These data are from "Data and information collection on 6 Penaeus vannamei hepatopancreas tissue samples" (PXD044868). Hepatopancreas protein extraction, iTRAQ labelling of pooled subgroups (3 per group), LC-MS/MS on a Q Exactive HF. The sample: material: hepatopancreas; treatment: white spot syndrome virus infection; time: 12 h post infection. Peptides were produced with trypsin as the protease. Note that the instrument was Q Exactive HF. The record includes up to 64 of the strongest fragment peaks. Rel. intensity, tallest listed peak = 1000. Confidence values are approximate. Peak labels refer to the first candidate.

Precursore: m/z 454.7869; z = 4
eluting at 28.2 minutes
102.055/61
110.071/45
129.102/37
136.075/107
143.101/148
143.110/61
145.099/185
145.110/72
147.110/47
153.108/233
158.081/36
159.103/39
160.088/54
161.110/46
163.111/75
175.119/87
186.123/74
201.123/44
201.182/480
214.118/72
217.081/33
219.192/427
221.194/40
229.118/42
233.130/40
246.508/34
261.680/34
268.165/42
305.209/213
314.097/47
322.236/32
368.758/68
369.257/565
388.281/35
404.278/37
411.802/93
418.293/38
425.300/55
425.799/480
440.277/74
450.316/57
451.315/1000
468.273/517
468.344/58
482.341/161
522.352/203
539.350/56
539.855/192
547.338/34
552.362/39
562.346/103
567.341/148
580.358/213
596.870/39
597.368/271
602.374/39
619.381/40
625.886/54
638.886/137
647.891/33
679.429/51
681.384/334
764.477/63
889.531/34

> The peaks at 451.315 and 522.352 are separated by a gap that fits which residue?
The peaks are 71.037 apart, matching alanine (A) with residue mass 71.037.

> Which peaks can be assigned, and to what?
451.315 [y1 +K[+304.2054]], 522.352 [y2 +A], 261.680 [y2++], 214.118 [y5++++ +DDT], 369.257 [b1++ +[+304.2054]-K[+304.2054]], 425.799 [b2++ +L], 482.341 [b3++ +L], 539.855 [b4++ +D], 597.368 [b5++ +D], 647.891 [b6++ +T], 638.886 [b6-H2O++], 305.209 [whole tag]

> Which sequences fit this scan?
[+304.2054]-K[+304.2054]LLDDTAK[+304.2054]
Confidence in the match: 0.99
Close rivals: n/a